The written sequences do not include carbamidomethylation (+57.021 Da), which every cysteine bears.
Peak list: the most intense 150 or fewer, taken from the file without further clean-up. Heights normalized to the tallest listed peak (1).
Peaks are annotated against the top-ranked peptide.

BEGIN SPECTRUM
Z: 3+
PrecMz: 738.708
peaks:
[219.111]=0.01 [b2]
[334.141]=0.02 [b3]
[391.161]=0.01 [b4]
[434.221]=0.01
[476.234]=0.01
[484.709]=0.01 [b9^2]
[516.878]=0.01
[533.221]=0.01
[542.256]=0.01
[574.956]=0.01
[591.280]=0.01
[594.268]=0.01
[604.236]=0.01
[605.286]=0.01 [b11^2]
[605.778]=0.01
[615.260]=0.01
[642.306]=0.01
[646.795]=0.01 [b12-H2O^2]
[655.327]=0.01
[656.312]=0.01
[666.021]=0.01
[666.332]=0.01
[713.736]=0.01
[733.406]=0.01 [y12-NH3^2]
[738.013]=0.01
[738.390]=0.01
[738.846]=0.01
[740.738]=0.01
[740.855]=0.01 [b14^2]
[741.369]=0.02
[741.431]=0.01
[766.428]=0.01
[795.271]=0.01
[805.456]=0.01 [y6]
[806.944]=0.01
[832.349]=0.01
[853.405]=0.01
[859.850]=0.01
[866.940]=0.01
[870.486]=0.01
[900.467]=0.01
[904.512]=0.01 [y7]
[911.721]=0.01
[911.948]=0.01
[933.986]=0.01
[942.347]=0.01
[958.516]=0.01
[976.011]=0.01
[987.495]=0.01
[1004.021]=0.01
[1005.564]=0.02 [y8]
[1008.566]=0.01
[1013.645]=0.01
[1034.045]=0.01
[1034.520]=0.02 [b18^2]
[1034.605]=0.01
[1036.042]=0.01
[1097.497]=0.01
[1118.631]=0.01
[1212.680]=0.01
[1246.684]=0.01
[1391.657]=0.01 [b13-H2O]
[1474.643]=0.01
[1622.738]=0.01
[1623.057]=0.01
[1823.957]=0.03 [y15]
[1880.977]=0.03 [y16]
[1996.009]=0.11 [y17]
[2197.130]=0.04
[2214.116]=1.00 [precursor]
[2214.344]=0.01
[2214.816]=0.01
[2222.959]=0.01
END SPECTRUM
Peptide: FADGPDEVHQLTVAK[hydroxyisobutyryl]MELK
P(correct): 35%

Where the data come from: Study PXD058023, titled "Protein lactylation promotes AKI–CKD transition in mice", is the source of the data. Source organism: Mus musculus. Sample details: material: kidney. Digestion enzyme: trypsin. Acquisition instrument: timsTOF Pro. Fragment m/z values are singly charged equivalents where a charge could be assigned, and as recorded otherwise.